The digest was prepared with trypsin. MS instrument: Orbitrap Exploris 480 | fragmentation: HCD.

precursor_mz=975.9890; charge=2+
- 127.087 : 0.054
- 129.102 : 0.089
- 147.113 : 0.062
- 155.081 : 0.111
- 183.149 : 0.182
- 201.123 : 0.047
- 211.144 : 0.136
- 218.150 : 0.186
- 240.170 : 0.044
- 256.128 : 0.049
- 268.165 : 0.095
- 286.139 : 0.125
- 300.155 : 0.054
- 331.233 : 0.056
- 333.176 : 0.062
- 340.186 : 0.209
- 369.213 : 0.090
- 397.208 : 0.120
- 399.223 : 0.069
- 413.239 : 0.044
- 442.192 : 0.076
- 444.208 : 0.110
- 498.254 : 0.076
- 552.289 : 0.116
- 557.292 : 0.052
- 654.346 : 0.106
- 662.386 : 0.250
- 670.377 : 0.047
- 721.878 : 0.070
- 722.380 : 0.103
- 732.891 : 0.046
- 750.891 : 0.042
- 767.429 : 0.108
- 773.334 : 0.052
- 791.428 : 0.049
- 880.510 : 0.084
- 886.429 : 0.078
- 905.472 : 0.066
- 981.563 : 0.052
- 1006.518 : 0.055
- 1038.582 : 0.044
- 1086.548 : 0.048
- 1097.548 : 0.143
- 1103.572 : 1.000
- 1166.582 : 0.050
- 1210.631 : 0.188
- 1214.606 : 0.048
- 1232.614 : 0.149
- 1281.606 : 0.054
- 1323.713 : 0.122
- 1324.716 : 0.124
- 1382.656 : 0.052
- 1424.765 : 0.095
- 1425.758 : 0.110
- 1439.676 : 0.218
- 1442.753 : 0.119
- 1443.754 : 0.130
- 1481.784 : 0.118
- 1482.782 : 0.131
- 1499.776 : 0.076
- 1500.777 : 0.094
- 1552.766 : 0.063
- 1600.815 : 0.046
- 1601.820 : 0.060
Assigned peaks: 1439.676 is y13, 286.139 is b3, 399.223 is b4, 1552.766 is y14, 1281.606 is y11, 1382.656 is y12, 1166.582 is y10, 670.377 is b7
ID: VDALLGTDNTQSLFTEAR, probability 0.90
Calculated monoisotopic mass: 1949.9694 Da | Share of listed intensity explained: 10% | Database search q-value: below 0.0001 | Observed mass: 1949.963 Da | Order taken from the database: V1-A3, N9-R18